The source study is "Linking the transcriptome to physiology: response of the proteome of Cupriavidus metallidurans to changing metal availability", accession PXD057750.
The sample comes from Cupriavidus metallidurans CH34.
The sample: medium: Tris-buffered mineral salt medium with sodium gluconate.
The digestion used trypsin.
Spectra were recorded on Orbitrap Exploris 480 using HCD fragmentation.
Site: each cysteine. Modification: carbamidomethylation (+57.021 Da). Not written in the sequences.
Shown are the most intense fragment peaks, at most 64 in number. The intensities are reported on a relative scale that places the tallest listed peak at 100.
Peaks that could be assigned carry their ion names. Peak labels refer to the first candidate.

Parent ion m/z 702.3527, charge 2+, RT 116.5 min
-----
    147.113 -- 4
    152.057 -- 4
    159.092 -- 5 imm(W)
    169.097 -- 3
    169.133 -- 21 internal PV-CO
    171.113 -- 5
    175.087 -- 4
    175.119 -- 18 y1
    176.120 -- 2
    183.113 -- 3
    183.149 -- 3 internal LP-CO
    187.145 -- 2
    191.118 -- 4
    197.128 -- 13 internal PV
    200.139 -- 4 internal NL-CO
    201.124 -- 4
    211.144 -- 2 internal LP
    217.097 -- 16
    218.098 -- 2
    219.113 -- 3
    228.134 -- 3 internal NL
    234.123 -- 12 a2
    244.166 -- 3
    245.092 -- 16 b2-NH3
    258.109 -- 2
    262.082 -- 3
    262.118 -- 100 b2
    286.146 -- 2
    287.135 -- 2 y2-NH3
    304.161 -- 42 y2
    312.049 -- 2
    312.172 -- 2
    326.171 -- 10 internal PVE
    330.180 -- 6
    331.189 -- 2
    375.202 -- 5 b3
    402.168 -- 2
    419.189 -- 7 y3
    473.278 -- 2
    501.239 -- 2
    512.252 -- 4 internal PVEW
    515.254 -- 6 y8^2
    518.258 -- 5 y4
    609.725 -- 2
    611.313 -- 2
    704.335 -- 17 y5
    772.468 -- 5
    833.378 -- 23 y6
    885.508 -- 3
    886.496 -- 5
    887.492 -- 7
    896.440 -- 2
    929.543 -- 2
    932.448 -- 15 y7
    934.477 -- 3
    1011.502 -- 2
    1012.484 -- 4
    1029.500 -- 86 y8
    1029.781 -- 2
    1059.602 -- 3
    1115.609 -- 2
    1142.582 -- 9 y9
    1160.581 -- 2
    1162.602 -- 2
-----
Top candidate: FNLPVEWVDER [near certain]
Calculated mass: 1402.6881 Da; Precursor mass error: +1.9 ppm; Share of listed intensity explained: 77%; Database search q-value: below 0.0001; Organism: Cupriavidus metallidurans; Neutral mass: 1402.691 Da